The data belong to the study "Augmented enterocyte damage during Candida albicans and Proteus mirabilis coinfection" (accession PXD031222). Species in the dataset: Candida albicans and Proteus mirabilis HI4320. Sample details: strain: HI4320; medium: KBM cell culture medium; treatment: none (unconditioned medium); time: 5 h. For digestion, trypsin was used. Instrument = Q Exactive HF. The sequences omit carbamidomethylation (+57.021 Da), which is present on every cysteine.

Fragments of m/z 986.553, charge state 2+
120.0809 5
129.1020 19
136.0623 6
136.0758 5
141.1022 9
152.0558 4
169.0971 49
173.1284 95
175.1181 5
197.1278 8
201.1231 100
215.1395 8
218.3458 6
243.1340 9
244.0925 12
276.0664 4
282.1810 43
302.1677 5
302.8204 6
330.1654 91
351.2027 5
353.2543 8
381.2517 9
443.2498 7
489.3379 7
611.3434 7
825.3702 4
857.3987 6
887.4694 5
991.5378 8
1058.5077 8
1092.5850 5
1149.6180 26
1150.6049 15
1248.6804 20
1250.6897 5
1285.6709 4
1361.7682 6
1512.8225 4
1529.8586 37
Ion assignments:
489.3379  y4
991.5378  y9
1092.5850  y10
1149.6180  y11
1248.6804  y12
1361.7682  y13
1529.8586  y15
201.1231  b2
330.1654  b3
443.2498  b4
611.3434  b6
129.1020  y1-H2O
887.4694  y8-NH3
1512.8225  y15-NH3
173.1284  a2
302.1677  a3
141.1022  internal PA-CO
169.0971  internal PA
197.1278  internal TI-H2O
215.1395  internal TI
243.1340  internal LE
282.1810  internal IPA
381.2517  internal PAIV
Sequences that fit:
* SLEIPAIVGTSNATETIKK (confidence 99%)
Formula: C86H150N22O30 | Monoisotopic mass: 1971.0888 Da | Bonds covered: 9 of 18 | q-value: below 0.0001 | Protein match: Phosphoenolpyruvate-protein phosphotransferase (ptsI, B4EZR7) | Position in protein: 196-214 | Measured neutral mass: 1971.091 Da | Residues whose order the peaks leave open: S1-L2, P5-A6, S11-E15, T16-K19